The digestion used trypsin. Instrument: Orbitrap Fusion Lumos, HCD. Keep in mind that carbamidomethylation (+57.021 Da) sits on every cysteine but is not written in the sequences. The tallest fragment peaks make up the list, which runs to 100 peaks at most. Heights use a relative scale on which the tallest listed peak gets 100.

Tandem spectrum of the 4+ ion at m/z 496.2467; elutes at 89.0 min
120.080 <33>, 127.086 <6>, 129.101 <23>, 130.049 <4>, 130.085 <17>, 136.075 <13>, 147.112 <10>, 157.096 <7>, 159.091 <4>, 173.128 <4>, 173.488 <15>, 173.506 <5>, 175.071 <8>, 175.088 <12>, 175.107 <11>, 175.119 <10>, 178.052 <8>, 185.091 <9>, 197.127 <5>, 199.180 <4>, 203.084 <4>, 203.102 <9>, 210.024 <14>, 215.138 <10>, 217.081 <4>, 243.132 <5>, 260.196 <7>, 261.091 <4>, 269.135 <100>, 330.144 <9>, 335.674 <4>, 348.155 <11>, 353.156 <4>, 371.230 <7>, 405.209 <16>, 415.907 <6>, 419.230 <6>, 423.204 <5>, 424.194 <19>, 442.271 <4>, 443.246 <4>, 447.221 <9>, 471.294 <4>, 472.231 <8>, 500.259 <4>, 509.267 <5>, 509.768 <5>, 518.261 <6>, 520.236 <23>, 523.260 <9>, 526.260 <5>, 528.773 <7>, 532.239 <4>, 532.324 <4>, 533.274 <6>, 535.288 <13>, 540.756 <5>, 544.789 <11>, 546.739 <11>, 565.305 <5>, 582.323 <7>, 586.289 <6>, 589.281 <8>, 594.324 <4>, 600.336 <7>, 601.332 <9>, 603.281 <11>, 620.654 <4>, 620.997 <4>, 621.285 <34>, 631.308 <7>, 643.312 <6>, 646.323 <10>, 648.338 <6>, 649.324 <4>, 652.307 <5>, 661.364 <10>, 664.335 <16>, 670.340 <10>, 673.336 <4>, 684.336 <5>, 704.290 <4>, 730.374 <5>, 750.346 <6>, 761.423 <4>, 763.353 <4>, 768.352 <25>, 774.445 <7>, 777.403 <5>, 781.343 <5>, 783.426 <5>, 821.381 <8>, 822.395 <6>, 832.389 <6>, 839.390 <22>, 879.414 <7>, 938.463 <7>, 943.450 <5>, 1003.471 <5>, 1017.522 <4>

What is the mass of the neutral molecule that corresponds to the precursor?
It comes to 1980.958 Da, via (m/z − 1.00728) × 4.

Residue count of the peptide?
16 residues in total.

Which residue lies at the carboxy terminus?
K = lysine.

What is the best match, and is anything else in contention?
* AMKDEEKMEILEM(+15.99)QLK 0.99

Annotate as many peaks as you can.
{"129.101": "y1-H2O", "130.085": "y1-NH3", "147.112": "y1", "175.088": "a2", "203.084": "b2", "260.196": "y2", "371.230": "y3-NH3", "471.294": "y4-CH4SO", "518.261": "y4-NH3", "532.239": "b13 3+", "535.288": "y4", "546.739": "b9 2+", "600.336": "y5-CH4SO", "603.281": "b10 2+", "646.323": "y5-H2O", "664.335": "y5", "704.290": "b6", "777.403": "y6", "832.389": "b7"}

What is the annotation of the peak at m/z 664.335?
Assignment for m/z 664.335: y5, i.e. the last 5 residues (EMQLK), charge 1+.

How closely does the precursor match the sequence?
Against the calculated m/z of 496.2465, the error is +0.3 ppm.

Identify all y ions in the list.
y1, y2, y4, y5 and y6.

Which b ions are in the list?
b2, b6, b7, b9, b10 and b13.